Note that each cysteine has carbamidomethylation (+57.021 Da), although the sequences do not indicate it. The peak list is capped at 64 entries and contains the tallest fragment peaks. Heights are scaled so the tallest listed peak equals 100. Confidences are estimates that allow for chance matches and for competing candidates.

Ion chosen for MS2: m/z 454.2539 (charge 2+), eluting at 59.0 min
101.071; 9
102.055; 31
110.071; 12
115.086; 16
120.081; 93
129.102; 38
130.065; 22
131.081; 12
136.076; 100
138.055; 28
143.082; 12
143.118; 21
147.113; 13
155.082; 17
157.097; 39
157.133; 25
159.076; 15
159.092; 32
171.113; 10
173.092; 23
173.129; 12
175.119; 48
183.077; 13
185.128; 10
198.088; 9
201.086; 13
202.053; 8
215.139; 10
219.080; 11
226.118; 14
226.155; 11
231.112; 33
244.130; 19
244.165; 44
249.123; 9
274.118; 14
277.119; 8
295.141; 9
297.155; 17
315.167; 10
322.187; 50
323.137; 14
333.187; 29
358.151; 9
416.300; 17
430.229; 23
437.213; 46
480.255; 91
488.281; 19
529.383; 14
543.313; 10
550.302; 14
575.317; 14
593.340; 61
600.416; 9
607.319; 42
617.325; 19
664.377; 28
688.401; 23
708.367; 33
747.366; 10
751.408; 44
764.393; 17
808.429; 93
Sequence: VGSAIFGTR (99%)
Calculated monoisotopic mass: 906.4923 Da
Explained intensity: 39%
Bonds covered: 7 of 8
Annotation:
mz,ion
120.081,imm. F
129.102,a2
157.097,b2
175.119,y1
226.118,b3-H2O
244.130,b3
297.155,b4-H2O
315.167,b4
333.187,y3
480.255,y4
575.317,b6
593.340,y5
664.377,y6
751.408,y7
808.429,y8
Apparently also in the isolation window: EATGIDFR, 2+, precursor 454.73. Ions: b2 201.086, y2 322.187, y3 437.213, y4 550.302, y5 607.319, y6 708.367

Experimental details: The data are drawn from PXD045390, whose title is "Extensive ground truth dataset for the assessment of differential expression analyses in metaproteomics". Digestion of the proteins employed trypsin. These are HCD spectra acquired on Orbitrap Exploris 480.